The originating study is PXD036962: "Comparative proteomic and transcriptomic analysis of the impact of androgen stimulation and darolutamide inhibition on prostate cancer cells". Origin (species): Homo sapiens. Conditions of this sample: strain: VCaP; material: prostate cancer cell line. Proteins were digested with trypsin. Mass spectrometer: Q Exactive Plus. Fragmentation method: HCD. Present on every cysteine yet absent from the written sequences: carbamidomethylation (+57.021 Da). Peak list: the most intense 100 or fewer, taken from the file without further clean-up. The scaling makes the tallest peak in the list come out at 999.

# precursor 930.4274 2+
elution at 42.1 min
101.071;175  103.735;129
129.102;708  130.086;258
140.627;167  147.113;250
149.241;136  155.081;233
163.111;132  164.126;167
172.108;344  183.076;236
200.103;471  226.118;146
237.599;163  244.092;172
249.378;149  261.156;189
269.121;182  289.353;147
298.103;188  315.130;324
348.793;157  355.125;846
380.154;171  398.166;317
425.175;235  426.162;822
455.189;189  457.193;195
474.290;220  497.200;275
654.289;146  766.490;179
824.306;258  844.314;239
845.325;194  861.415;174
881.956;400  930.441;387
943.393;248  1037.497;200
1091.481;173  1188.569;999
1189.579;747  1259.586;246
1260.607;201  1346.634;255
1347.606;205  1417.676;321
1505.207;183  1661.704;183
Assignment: QADGAASAPTEEEEEVVK - high, 99%
Chemical formula: C76H122N20O34
Error: -1.6 ppm
Explained intensity: 60%
Cleavages seen: 9 of 17
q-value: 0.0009
Neutral mass: 1858.840 Da
Ions assigned: y1 147.113, y4 474.290, y7 861.415, y10 1188.569, y11 1259.586, y12 1346.634, y13 1417.676, b2 200.103, b3 315.130, y1-H2O 129.102, y1-NH3 130.086, b2-NH3 183.076, b3-NH3 298.103, b4-NH3 355.125, b5-H2O 425.175, b5-NH3 426.162, b6-NH3 497.200, b8-H2O 654.289, a1 101.071, a2 172.108, int. ADG 244.092, int. PTEE 457.193, y10 13C 1189.579